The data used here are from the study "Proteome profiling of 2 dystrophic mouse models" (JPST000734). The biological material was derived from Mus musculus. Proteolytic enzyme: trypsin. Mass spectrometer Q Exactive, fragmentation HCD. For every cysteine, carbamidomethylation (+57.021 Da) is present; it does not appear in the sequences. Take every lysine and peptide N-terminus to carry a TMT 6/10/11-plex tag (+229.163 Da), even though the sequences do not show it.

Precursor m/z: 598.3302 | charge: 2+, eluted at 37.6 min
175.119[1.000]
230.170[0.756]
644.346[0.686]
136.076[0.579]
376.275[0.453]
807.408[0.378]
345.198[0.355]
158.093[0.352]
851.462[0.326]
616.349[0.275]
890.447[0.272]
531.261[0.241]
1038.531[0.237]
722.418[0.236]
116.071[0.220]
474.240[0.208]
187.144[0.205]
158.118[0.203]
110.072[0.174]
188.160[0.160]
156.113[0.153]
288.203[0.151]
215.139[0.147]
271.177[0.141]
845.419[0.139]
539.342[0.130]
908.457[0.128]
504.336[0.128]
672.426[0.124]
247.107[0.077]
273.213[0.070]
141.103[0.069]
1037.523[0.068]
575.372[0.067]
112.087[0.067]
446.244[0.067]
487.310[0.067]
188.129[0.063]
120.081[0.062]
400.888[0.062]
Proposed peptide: DEGLYTLR (0.50); alternatively DEGLYTIR (0.50)
Leucine and isoleucine cannot be told apart here.
Observed mass: 1194.646 Da
Fragment ions (best match):
175.119[1.000] = y1
230.170[0.756] = whole tag
644.346[0.686] = b4
136.076[0.579] = immonium Y
376.275[0.453] = unassigned
807.408[0.378] = b5
345.198[0.355] = b1
158.093[0.352] = y1-NH3
851.462[0.326] = y7
616.349[0.275] = a4
890.447[0.272] = b6-H2O
531.261[0.241] = b3
1038.531[0.237] = unassigned
722.418[0.236] = y6
116.071[0.220] = unassigned
474.240[0.208] = b2
187.144[0.205] = TL-CO internal
158.118[0.203] = unassigned
110.072[0.174] = unassigned
188.160[0.160] = unassigned
156.113[0.153] = unassigned
288.203[0.151] = y2
215.139[0.147] = TL internal
271.177[0.141] = y2-NH3
845.419[0.139] = unassigned
539.342[0.130] = unassigned
908.457[0.128] = b6
504.336[0.128] = unassigned
672.426[0.124] = unassigned
247.107[0.077] = unassigned
273.213[0.070] = unassigned
141.103[0.069] = unassigned
1037.523[0.068] = unassigned
575.372[0.067] = unassigned
112.087[0.067] = immonium R-NH3
446.244[0.067] = a2
487.310[0.067] = unassigned
188.129[0.063] = unassigned
120.081[0.062] = unassigned
400.888[0.062] = unassigned